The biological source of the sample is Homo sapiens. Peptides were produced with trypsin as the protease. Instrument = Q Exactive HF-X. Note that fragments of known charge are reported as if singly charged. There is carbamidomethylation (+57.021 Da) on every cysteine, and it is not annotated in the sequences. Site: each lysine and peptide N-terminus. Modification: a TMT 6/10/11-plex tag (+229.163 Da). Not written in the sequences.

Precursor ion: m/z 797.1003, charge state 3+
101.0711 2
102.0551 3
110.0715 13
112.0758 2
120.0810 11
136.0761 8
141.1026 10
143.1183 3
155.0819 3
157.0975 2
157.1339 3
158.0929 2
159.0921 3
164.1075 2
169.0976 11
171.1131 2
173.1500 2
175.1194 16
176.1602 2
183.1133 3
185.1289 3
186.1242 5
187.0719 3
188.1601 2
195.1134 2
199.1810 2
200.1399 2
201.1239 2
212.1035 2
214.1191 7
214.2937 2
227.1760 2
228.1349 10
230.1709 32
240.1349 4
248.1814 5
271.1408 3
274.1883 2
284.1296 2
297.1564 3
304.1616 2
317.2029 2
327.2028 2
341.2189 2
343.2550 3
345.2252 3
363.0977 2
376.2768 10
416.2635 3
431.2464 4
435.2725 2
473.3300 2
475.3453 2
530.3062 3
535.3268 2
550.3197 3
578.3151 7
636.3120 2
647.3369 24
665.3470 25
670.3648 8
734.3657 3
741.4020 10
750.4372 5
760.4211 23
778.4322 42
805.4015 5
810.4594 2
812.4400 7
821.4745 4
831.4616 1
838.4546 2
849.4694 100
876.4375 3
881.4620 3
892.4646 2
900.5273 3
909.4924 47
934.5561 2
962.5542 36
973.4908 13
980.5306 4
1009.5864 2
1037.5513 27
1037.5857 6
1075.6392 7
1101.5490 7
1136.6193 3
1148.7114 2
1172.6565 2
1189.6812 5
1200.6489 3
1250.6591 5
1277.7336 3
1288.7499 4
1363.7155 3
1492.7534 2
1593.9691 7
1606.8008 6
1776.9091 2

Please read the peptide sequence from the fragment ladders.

Converting the precursor at m/z 797.1003 (3+) to neutral mass gives 2388.279 Da.

y series (read from the C-terminus; start 19.018, water plus a proton):
y1 175.1194: +156.1016 = R
y2 274.1883: +99.0689 = V
y3 345.2252: +71.0369 = A
y4 416.2635: +71.0383 = A
y5 530.3062: +114.0427 = N
y7 734.3657: +204.0595 = a gap that may be G + M(+15.99) (this step gives no order)
y8 805.4015: +71.0358 = A
y9 876.4375: +71.0360 = A
y10 973.4908: +97.0533 = P
y? 1101.5490: +128.0582 = a gap that may be Q, or A + G (this step gives no order)
From the final y ion to the whole peptide (MH+): 1287.74 = a gap (residues unknown)

With a proton (1.007) as the starting point, the b ladder from the N-terminus reads:
b1 317.2029: +316.1956 = S with the terminal +229.16
b2 431.2464: +114.0435 = N
b3 578.3151: +147.0687 = F
b4 665.3470: +87.0319 = S
b5 778.4322: +113.0852 = L/I
b6 849.4694: +71.0372 = A
b7 962.5542: +113.0848 = L/I
b8 1075.6392: +113.0850 = L/I
b9 1189.6812: +114.0420 = N
b10 1288.7499: +99.0687 = V

Result: SNFSLALLNV<128.0582>PAA<204.0595>NAAVR, incomplete where a mass is shown. Leu and Ile weigh the same, so both are written L.

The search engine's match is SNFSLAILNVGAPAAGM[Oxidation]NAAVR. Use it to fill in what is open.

128.0582 Da is GA, whose residues add up to 128.059.
204.0595 Da is GM[Oxidation], whose residues add up to 204.057.
The peptide's calculated mass is 2388.279 Da.

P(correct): 99%
Annotation:
120.0810,immonium F
141.1026,AP-CO internal
143.1183,AV-CO internal
157.0975,VG internal
157.1339,LA-CO internal
158.0929,y_1-NH3
169.0976,AP internal
171.1131,AV internal
175.1194,y_1
183.1133,SL-H2O internal
185.1289,LA internal
186.1242,NV-CO internal
199.1810,IL-CO internal
200.1399,LN-CO internal
201.1239,SL internal
214.1191,NV internal
227.1760,IL internal
228.1349,LN internal
230.1709,whole tag
240.1349,APA internal
271.1408,NVG internal
274.1883,y_2
297.1564,GAPA internal
317.2029,b_1
327.2028,LNV internal
341.2189,ILN internal
345.2252,y_3
416.2635,y_4
431.2464,b_2
530.3062,y_5
550.3197,a_3
578.3151,b_3
647.3369,b_4-H2O
665.3470,b_4
670.3648,y_7-CH4SO
734.3657,y_7
741.4020,y_8-CH4SO
750.4372,a_5
760.4211,b_5-H2O
778.4322,b_5
805.4015,y_8
812.4400,y_9-CH4SO
821.4745,a_6
831.4616,b_6-H2O
849.4694,b_6
876.4375,y_9
909.4924,y_10-CH4SO
934.5561,a_7
962.5542,b_7
973.4908,y_10
980.5306,y_11-CH4SO
1037.5513,y_12-CH4SO
1075.6392,b_8
1101.5490,y_12
1136.6193,y_13-CH4SO
1172.6565,b_9-NH3
1189.6812,b_9
1250.6591,y_14-CH4SO
1288.7499,b_10